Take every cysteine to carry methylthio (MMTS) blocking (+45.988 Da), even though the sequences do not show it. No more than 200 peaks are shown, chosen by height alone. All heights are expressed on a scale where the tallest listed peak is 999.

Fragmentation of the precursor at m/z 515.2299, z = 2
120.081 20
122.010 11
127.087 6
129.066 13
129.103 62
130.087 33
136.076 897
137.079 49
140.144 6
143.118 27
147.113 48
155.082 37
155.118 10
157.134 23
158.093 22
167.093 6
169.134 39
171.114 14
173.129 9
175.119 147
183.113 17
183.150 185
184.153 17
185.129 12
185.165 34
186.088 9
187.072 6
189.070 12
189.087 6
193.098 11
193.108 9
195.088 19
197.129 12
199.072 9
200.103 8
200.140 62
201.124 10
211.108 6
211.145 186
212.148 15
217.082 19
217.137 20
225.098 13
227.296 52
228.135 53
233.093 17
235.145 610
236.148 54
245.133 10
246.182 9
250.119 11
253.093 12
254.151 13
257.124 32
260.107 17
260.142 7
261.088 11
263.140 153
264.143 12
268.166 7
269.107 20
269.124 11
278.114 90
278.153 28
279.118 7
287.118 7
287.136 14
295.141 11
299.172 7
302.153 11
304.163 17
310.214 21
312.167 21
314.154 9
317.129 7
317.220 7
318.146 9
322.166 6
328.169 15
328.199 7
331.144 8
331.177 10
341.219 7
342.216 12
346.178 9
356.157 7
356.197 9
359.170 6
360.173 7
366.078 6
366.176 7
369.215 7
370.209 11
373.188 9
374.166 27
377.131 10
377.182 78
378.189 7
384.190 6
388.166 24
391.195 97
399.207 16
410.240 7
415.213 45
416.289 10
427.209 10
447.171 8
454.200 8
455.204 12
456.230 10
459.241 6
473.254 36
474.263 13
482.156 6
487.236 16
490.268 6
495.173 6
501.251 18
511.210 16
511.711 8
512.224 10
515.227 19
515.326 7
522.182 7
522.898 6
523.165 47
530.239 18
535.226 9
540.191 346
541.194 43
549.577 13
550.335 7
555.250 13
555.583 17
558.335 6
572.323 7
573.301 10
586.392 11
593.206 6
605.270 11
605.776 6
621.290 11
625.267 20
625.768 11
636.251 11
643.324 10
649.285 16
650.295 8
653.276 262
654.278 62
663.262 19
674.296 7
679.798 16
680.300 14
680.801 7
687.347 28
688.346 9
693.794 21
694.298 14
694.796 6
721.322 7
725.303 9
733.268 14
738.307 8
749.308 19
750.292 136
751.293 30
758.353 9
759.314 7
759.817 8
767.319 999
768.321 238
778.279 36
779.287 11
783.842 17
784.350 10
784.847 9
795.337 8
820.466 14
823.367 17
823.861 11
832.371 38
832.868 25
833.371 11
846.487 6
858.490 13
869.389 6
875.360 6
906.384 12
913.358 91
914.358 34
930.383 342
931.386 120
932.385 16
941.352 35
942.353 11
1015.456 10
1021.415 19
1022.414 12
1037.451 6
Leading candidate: VYNLCSER
Probability correct: 0.99
Modifications: only the fixed ones
Theoretical neutral mass: 1028.4419 Da
Precursor mass error: +3.2 ppm
Intensity explained: 68%
Backbone bonds with an ion: 7 of 7
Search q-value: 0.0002
Observed mass: 1028.445 Da
Order taken from the database: none
Annotated peaks: 136.08 imm(Y), 137.08 imm(Y) 13C, 158.09 y1-NH3, 175.12 y1, 189.09 internal-SE-CO, 199.07 internal-SE-H2O, 200.14 internal-NL-CO, 217.08 internal-SE, 228.14 internal-NL, 235.15 a2, 236.15 a2 13C, 250.12 internal-YN-CO, 263.14 b2, 264.14 b2 13C, 278.11 internal-YN, 279.12 internal-YN 13C, 287.14 y2-NH3, 304.16 y2, 359.17 b3-H2O, 366.08 internal-CSE, 374.17 y3-NH3, 377.13 internal-NLC, 377.18 b3, 378.19 b3 13C, 391.20 y3, 490.27 b4, 515.23 p 2+, 522.18 y4-H2O, 523.17 y4-NH3, 540.19 y4, 541.19 y4 13C, 636.25 y5-NH3, 653.28 y5, 654.28 y5 13C, 749.31 y6-H2O, 750.29 y6-NH3, 751.29 y6-NH3 13C, 767.32 y6, 768.32 y6 13C, 913.36 y7-NH3, 914.36 y7-NH3 13C, 930.38 y7, 931.39 y7 13C, 932.39 y7 13C2

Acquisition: Derived from Arabidopsis thaliana. Proteolytic enzyme: trypsin. Mass spectrometer Orbitrap Exploris 480, fragmentation HCD.